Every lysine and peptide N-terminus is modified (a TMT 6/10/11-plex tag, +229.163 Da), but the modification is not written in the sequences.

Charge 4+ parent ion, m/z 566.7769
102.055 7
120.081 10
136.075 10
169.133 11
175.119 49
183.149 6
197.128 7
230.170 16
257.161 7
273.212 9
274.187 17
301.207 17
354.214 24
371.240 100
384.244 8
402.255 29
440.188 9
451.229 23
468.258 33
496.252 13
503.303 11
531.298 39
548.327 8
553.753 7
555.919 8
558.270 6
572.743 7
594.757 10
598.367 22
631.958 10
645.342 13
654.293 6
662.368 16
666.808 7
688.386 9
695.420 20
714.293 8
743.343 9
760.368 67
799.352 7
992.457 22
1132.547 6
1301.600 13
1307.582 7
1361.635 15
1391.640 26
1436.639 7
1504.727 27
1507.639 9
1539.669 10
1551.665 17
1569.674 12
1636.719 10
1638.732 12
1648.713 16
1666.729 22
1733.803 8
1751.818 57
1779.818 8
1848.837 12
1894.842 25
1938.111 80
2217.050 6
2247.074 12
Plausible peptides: unassigned

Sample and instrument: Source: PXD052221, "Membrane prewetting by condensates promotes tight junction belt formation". The biological source of the sample is Canis lupus familiaris. Sample conditions: strain: MDCK-II. The digestion used trypsin. Spectrometer: Orbitrap Fusion Lumos.